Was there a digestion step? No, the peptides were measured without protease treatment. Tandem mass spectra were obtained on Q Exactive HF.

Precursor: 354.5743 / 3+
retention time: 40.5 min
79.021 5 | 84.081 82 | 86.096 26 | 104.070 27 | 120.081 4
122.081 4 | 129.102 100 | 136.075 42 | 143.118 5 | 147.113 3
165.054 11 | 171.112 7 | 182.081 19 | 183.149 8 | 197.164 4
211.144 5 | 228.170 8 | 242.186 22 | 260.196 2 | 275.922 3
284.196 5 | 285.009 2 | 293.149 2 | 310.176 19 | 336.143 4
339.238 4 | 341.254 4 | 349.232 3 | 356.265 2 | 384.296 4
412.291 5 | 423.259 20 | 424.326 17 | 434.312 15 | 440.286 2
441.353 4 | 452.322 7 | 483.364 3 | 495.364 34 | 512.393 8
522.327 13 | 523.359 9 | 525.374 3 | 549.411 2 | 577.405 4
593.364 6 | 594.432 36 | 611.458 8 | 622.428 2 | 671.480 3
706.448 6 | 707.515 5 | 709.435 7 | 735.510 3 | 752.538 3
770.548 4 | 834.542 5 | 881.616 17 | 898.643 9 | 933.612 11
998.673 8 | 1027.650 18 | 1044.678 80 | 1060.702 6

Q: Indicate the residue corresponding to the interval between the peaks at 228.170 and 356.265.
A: The spacing comes out at 128.095. That corresponds to lysine (K), residue mass 128.095.

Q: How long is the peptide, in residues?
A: 9 residues in total.

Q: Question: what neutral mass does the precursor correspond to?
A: Mass (neutral) 1060.701 Da, computed as (m/z − 1.00728) × 3.

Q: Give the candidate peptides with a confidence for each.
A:
#1 KVKLAVLKY, probability 99%

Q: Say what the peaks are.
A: immonium K-NH3 at 84.081; immonium Y at 136.075; immonium L/I at 86.096; y3 at 423.259; y2 at 310.176; y1 at 182.081; y4 at 522.327; y8 at 933.612; b5-NH3 at 523.359; b2 at 228.170; b4-NH3 at 452.322; y6 at 706.448; y5 at 593.364; y7 at 834.542; b2-NH3 at 211.144; internal LAV at 284.196; internal VKLA at 412.291; internal VKL at 341.254; b3-NH3 at 339.238; b7 at 752.538; b7-NH3 at 735.510; y2-NH3 at 293.149; b3 at 356.265; b6-NH3 at 622.428

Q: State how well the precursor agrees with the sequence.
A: Expected m/z 354.5742; deviation +0.2 ppm.